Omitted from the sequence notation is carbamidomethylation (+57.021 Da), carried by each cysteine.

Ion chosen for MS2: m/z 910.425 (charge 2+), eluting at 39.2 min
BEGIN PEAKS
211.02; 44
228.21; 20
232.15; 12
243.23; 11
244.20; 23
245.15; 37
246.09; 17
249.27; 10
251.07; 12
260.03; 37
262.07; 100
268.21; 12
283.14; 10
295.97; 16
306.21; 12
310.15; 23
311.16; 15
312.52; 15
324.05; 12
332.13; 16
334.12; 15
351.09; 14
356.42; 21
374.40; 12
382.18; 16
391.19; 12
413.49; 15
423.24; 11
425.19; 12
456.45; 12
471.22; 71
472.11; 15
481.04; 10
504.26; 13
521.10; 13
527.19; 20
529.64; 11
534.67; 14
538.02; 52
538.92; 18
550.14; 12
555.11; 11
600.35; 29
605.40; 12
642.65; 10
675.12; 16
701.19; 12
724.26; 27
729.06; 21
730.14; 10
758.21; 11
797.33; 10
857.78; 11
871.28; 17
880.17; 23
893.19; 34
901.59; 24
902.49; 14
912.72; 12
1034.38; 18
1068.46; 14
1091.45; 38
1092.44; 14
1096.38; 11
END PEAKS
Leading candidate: ARKDEEGYFWFESR
Assignment confidence: confident, 99%
Bonds covered: 10 of 13
Measured neutral mass: 1818.835 Da
Peak identities: 262.07 is y2; 391.19 is y3; 538.02 is y4; 724.26 is y5; 871.28 is y6; 1034.38 is y7; 1091.45 is y8; 228.21 is b2; 471.22 is b4; 600.35 is b5; 1096.38 is b9; 211.02 is b2-NH3; 701.19 is a6; 901.59 is precursor-H2O++; 472.11 is b4 iso1; 538.92 is y4 iso1; 1092.44 is y8 iso1

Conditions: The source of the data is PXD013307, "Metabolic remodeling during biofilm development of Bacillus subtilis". Sample: Bacillus subtilis subsp. subtilis NCIB 3610 = ATCC 6051 = DSM 10. Sample details: strain: NCIB 3610; material: pellicle biofilm cells; time: 32 h. enzyme=trypsin. Ion dissociation was performed by HCD. Expect fragment mass errors of up to 0.5 m/z.